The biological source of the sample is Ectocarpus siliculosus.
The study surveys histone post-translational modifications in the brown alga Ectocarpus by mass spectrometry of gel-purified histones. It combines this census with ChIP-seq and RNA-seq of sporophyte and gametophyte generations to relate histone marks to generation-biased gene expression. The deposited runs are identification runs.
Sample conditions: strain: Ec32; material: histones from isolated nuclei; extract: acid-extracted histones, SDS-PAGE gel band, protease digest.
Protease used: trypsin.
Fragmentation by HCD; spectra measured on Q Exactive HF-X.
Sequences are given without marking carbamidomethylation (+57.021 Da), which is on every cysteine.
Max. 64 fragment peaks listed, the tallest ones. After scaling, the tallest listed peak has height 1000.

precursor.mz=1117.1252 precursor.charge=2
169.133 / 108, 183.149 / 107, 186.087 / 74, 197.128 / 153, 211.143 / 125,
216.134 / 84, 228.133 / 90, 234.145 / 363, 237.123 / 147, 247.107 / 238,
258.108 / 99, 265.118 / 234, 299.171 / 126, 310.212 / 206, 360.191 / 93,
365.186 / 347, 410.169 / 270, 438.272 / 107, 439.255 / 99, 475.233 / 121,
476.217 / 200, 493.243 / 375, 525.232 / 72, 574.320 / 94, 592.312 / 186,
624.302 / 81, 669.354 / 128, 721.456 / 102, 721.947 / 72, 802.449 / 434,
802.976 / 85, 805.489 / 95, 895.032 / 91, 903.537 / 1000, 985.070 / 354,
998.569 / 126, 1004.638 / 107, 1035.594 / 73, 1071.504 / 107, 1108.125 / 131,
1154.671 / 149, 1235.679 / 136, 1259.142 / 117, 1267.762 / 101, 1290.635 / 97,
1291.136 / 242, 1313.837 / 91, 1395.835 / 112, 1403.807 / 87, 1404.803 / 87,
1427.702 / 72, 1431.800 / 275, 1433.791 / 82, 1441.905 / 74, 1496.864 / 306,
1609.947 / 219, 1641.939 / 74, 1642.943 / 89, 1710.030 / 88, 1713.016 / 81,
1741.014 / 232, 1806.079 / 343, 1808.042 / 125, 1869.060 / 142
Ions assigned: 234.145 y2 +SK; 365.186 y3 +M; 493.243 y4 +Q; 592.312 y5 +V; 802.449 y7 +PL; 998.569 y9 +PV; 1154.671 y10 +R; 1267.762 y11 +L; 1496.864 y13 +TQ; 1609.947 y14 +L; 1806.079 y16 +PV; 903.537 y16++; 985.070 y17++ +Y; 1035.594 y18++ +T; 265.118 b2 +YT; 525.232 b4 +YP; 624.302 b5 +V; 1235.679 b10; 1431.800 b12 +PV; 1641.939 b14 +PL; 1741.014 b15 +V; 1869.060 b16 +Q; 216.134 y2-H2O; 475.233 y4-H2O; 476.217 y4-NH3; 895.032 y16-NH3++; 247.107 b2-H2O; 410.169 b3-H2O; 237.123 a2; 1403.807 a12; 1713.016 a15; 1108.125 p-H2O++; 169.133 int PV-CO; 183.149 int PL-CO; 197.128 int PV; 211.143 int PL; 228.133 int VQ; 310.212 int PVL; 360.191 int YPV; 438.272 int PLVQ; 1404.803 a12 13C; 1642.943 b14 13C
Possible peptides:
1. YTYPVLTQLRPVPLVQMSK [almost certain, 99%]
Modifications: none
Chemical formula: C104H169N25O27S
Calculated mass: 2232.2340 Da
Mass error: +0.8 ppm
Bond coverage: 14 of 18
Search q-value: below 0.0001
Source protein: NAD(P)-binding domain-containing protein (Esi_0120_0054, D7FIH3)
Species: Ectocarpus siliculosus
Measured neutral mass: 2232.236 Da